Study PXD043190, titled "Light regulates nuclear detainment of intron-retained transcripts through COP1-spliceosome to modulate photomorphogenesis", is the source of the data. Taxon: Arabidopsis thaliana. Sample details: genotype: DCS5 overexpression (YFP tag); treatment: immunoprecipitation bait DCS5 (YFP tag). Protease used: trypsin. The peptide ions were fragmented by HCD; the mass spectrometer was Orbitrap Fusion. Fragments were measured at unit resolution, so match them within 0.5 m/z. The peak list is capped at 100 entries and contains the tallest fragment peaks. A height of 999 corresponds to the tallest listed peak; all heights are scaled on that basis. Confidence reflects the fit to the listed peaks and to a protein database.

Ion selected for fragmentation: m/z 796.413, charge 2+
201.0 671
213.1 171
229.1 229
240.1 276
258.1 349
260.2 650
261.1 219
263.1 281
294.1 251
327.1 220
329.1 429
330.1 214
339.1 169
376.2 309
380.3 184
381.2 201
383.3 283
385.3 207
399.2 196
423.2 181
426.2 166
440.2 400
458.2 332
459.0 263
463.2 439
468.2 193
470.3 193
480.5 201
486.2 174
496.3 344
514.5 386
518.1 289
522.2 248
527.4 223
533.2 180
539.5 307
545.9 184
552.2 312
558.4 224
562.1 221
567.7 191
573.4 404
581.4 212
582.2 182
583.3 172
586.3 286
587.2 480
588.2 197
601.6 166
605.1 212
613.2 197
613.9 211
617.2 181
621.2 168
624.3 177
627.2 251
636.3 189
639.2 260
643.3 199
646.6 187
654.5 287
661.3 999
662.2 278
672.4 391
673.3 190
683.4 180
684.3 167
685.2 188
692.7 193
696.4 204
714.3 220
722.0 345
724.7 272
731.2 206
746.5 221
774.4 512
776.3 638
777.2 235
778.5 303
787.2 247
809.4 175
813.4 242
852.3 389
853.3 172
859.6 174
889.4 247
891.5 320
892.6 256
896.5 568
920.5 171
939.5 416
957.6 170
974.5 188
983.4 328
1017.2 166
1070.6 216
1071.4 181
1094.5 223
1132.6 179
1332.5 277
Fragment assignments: 260.2 -> y2, 522.2 -> y4, 920.5 -> y8, 201.0 -> b2, 258.1 -> b3, 672.4 -> b7, 957.6 -> b10, 1070.6 -> b11, 240.1 -> b3-H2O, 426.2 -> b5-H2O, 939.5 -> b10-H2O, 673.3 -> b7 iso1, 1071.4 -> b11 iso1
ID: VTGVSIDPTSLFDIQ [confident, 99%]
Monoisotopic mass: 1590.8141 Da
Backbone bonds with an ion: 6 of 14
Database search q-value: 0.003
Peptide ends: one end was not made by the enzyme